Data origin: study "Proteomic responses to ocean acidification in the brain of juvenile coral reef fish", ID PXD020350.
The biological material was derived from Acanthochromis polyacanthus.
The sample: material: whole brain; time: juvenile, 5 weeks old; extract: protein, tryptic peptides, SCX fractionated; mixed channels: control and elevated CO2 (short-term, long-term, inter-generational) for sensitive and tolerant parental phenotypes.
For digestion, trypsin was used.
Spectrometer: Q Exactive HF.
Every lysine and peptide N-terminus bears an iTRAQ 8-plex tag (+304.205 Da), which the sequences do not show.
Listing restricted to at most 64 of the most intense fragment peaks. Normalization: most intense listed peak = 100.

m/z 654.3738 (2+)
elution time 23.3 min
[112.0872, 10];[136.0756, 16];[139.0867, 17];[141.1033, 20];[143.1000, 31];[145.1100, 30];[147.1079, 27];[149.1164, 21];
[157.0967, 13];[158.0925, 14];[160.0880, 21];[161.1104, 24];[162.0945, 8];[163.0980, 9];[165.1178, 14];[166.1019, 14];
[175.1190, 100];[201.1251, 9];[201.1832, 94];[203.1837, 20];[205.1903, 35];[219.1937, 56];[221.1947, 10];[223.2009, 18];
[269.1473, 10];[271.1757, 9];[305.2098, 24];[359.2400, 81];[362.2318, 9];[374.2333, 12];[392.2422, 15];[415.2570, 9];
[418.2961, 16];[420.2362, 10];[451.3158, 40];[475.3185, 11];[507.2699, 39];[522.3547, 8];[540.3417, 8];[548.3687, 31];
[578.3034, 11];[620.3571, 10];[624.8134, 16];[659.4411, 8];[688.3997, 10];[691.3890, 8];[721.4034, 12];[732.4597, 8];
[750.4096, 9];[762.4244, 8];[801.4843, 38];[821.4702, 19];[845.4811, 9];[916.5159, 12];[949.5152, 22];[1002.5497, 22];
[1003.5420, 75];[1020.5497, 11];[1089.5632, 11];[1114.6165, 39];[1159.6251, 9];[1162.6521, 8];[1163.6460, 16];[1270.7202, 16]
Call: SDLTIDAIR
Confidence: 0.99
Modified residues: only the fixed ones | Molecular formula: C49[13C]7H98N15[15N]O19 | Calculated monoisotopic mass: 1306.7399 Da | Error: -5.3 ppm | Explained intensity: 30% | Bonds covered: 7 of 8 | Measured neutral mass: 1306.733 Da
Annotated peaks: {"y1": 175.1190, "y3": 359.2400, "y6": 688.3997, "y7": 801.4843, "y8": 916.5159, "b1": 392.2422, "b2": 507.2699, "b3": 620.3571, "b4": 721.4034, "b6": 949.5152, "b7": 1020.5497, "y1-17": 158.0925, "y2-17": 271.1757, "b7-18": 1002.5497, "immonium R-17": 112.0872}